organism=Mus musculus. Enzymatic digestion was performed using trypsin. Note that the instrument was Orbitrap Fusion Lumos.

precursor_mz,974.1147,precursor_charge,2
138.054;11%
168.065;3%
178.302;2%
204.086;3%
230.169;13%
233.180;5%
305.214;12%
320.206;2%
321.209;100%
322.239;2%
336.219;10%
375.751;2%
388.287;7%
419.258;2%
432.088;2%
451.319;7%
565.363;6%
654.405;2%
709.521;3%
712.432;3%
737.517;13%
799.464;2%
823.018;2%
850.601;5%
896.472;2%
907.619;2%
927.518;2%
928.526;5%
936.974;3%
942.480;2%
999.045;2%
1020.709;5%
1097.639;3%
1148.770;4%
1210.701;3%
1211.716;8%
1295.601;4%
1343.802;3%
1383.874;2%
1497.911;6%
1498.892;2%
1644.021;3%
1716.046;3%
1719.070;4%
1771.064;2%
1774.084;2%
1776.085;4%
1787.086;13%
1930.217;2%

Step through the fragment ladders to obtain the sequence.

Neutral precursor mass: 1946.215 Da, from m/z 974.1147 at charge 2+.

Series: y; read from: C-terminus; start: water plus a proton (19.018):
y1 451.319: +432.301 = K(+304.21)
y2 565.363: +114.044 = N
y3 712.432: +147.069 = F
y4 799.464: +87.032 = S
y5 927.518: +128.054 = Q
y7 1097.639: +170.121 = a gap, perhaps A + V, or G + L/I
Last y ion to whole peptide (MH+): 849.58 = a gap, perhaps K(+304.21) + L/I, after taking off the terminal +304.21

Reading the b ions from the N-terminus, with a proton (1.007) as the start:
b1 737.517: +736.510 = K(+304.21) with the terminal +304.21
b2 850.601: +113.084 = L/I
b3 907.619: +57.018 = G
b4 1020.709: +113.090 = L/I
b5 1148.770: +128.061 = Q

The peptide [TMTpro]-K[TMTpro]LGIQSFNK[TMTpro] is the match, with a theoretical mass of 1946.213 Da. The steps do not tell L from I, so the letters chosen there are not shown by the ladders.

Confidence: 0.99
Interpreted peaks: 305.214 -> whole tag, 451.319 -> y(1), 565.363 -> y(2), 709.521 -> a(1), 712.432 -> y(3), 737.517 -> b(1), 799.464 -> y(4), 850.601 -> b(2), 907.619 -> b(3), 927.518 -> y(5), 1020.709 -> b(4), 1097.639 -> y(7), 1148.770 -> b(5), 1210.701 -> y(8)